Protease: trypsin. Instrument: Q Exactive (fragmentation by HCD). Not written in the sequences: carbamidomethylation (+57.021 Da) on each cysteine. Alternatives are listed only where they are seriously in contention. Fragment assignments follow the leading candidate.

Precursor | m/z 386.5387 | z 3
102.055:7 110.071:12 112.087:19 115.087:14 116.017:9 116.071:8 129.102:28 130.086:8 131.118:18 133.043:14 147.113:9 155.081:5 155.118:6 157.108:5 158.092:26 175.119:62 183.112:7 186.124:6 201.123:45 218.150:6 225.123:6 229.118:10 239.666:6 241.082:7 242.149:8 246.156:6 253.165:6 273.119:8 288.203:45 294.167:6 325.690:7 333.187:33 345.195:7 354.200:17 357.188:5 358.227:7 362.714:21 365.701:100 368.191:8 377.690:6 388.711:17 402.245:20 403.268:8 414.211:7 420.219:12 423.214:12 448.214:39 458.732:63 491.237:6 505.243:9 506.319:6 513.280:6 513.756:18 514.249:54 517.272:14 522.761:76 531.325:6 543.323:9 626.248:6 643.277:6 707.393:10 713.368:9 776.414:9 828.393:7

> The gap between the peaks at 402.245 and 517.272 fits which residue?
Gap of 115.027 observed, consistent with residue mass 115.027 for aspartate (D).

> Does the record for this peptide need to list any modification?
No, there is none to report.

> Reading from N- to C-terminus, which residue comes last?
R, arginine.

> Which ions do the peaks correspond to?
m/z 175.119: y1+ +R
m/z 402.245: y3+ +LN
m/z 517.272: y4+ +D
m/z 365.701: y6++ +GR
m/z 423.214: y7++ +D
m/z 458.732: y8++ +A
m/z 522.761: y9++ +Q
m/z 242.149: b2+ +IQ
m/z 157.108: y1-H2O+
m/z 158.092: y1-NH3+
m/z 713.368: y6-NH3+
m/z 357.188: y6-NH3++
m/z 828.393: y7-NH3+
m/z 414.211: y7-H2O++
m/z 513.756: y9-H2O++
m/z 514.249: y9-NH3++
m/z 225.123: b2-NH3+
m/z 201.123: DL-CO internal
m/z 229.118: DL internal
m/z 112.087: R-NH3 immonium

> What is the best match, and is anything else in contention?
IQADGRDLNR [very high]
Further peaks fit a co-eluting peptide: HRVIGSGCNLDSAR [z=4] - y2+ 246.156, b2+ 294.167, y3+ 333.187, y4+ 448.214, b4+ 506.319, b7+ 707.393